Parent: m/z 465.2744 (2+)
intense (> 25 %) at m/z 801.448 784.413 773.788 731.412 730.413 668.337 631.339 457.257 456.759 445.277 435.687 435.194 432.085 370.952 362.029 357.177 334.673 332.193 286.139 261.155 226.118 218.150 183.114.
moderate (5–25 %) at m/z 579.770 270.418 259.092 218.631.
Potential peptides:
1) KAVE(+57.02)IANK 90%
Mods: carbamidomethylation on E4
Chemical formula: C40H72N12O13
Mass error: +0.1 ppm
Bond coverage: 6 of 7
Protein: Succinate--CoA ligase [ADP-forming] subunit beta (sucC, O67546)
Residues: 376-383
Protein's organism: Aquifex aeolicus
Precursor neutral mass: 928.534 Da
Marked peaks: 183.114 b2-17; 261.155 y2; 332.193 y3; 357.177 internal AVE(+57.02); 445.277 y4; 456.759 parent-17^2; 457.257 parent-17^2+i; 631.339 y5; 730.413 y6; 784.413 y7-17; 801.448 y7

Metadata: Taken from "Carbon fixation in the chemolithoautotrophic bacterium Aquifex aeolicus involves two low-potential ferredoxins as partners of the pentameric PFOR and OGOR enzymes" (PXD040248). Biological source: Aquifex aeolicus. Sample details: strain: VF5; material: cells; medium: SME mineral medium with H2/CO2 and thiosulfate; time: late exponential phase; extract: soluble fraction. For digestion, trypsin was used. Precursors were fragmented using HCD; instrument: Q Exactive.